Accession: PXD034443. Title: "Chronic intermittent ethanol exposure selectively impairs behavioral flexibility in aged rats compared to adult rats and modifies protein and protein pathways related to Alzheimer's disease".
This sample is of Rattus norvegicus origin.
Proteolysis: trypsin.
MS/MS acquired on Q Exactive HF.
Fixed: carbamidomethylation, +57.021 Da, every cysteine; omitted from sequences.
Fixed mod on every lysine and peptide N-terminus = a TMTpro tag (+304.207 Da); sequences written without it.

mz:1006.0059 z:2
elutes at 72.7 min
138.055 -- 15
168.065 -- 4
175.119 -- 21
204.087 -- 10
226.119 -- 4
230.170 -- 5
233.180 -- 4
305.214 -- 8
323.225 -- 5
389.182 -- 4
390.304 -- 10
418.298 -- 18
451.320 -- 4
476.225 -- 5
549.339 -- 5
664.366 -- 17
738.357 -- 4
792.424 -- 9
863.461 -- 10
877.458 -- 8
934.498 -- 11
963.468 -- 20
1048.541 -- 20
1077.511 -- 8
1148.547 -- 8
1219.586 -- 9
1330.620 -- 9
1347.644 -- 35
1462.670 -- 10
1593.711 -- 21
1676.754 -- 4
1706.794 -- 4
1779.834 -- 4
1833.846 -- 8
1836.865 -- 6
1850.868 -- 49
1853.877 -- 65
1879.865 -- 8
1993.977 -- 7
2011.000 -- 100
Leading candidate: IMDQAANPQYVWDR, 0.99
Modifications: only the fixed ones | Molecular formula: C83[13C]7H136N22[15N]2O26S | Mass error: +0.9 ppm | Intensity explained: 64% | Bond coverage: 10 of 13 | Source protein: Cytoplasmic linker associated protein 1 (Clasp1, F1LNQ9) | Location: 118-131 | Observed mass: 2009.997 Da | Stretches of unproven order: P8-Q9, Y10-V11, W12-D13
Labelled peaks: 175.119: y1 +R; 476.225: y3 +WD; 738.357: y5 +YV; 963.468: y7 +PQ; 1077.511: y8 +N; 1148.547: y9 +A; 1219.586: y10 +A; 1347.644: y11 +Q; 1462.670: y12 +D; 1593.711: y13 +M; 418.298: b1 +I; 549.339: b2 +M; 664.366: b3 +D; 792.424: b4 +Q; 863.461: b5 +A; 934.498: b6 +A; 1048.541: b7 +N; 1330.620: y11-NH3; 390.304: a1; 2011.000: parent; 226.119: internal PQ; 389.182: internal PQY; 305.214: intact tag